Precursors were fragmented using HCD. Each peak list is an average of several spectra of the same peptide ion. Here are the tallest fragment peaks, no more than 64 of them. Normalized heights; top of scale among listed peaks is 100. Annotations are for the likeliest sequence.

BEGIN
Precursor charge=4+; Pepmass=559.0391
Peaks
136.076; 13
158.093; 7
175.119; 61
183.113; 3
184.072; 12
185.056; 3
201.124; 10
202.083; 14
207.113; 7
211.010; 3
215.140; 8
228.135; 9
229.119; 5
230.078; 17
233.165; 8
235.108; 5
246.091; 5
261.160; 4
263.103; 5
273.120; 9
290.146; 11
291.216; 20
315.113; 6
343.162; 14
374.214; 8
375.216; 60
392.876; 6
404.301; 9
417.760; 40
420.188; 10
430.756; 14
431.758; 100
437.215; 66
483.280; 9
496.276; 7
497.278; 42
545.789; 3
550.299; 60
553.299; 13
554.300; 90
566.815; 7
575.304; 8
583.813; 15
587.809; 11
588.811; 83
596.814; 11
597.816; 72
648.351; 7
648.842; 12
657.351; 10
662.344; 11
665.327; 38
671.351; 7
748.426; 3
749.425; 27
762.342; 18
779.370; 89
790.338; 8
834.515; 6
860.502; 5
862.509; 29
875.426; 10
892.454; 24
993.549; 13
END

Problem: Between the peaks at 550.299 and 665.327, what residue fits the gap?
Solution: Difference 115.028, in line with aspartate (D) (residue mass 115.027).

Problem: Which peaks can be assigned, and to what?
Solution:
y1 +R: 175.119
y2 +D: 290.146
y3 +F: 437.215
y4 +I: 550.299
y5 +D: 665.327
y6 +N: 779.370
y7 +I: 892.454
b4: 749.425
b4 2+: 375.216
b5 +I: 862.509
b5 2+: 431.758
b6 +M: 993.549
b6 2+: 497.278
b7 2+ +N: 554.300
b8 2+ +S: 597.816
b9 2+ +F: 671.351
y1-NH3: 158.093
y2-NH3: 273.120
y3-NH3: 420.188
y6-NH3: 762.342
y7-NH3: 875.426
b7-NH3 2+: 545.789
b8-H2O 2+: 588.811
b9-H2O 2+: 662.344
a5: 834.515
int NS-H2O: 184.072
int DI-CO: 201.124
int NS: 202.083
int SF-CO: 207.113
int NI: 228.135
int DI: 229.119
int ND: 230.078
int FI-CO: 233.165
int SF: 235.108
int MN: 246.091
int FI: 261.160
int FD: 263.103
int IND: 343.162

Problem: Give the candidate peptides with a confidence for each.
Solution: [iTRAQ4plex]-K[iTRAQ4plex]SMNIMNSFINDIFDR
Conf.: confident

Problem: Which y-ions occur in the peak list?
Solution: y1, y2, y3, y4, y5, y6 and y7.

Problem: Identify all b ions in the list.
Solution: b4, b5, b6, b7, b8 and b9.

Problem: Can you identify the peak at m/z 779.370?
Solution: Assignment for m/z 779.370: y6, i.e. the last 6 residues (NDIFDR), charge 1+.